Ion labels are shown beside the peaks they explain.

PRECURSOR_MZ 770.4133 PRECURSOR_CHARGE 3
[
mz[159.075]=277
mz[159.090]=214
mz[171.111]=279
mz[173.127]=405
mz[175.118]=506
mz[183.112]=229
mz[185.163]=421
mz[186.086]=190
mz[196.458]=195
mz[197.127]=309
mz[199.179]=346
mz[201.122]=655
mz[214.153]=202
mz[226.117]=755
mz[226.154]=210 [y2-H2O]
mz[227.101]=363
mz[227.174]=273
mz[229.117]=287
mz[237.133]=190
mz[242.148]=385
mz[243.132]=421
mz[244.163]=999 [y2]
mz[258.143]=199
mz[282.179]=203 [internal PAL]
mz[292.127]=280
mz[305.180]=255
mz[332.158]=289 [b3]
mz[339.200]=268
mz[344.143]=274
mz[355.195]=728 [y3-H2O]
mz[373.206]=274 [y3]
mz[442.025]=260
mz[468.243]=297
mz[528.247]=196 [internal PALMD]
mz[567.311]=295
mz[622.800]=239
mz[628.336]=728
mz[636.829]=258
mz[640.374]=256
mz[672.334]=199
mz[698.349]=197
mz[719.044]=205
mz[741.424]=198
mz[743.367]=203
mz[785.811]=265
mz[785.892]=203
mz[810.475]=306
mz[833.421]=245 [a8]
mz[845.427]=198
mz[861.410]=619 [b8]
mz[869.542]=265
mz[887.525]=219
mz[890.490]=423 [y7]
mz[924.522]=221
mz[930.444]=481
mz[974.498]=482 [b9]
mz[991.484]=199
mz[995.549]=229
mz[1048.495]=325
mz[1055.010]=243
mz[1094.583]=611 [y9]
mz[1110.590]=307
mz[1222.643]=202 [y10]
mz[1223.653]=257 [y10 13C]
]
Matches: {"YPALMDGLLLQGFYQLLEPK": 0.90}
PTMs: none
Formula: C110H169N23O29S
Calculated mass: 2308.2177 Da
Error: +0.1 ppm
Share of listed intensity explained: 28%
Protein: ATPase H+ transporting V1 subunit E1b (atp6v1e1b, A0A671VVI6)
Neutral mass: 2308.218 Da

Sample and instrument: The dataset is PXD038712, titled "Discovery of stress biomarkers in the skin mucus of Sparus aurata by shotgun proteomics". The sample material stems from Sparus aurata. Sample details: material: skin mucus; treatment: hypoxia. Enzyme: trypsin. The instrument used was Q Exactive.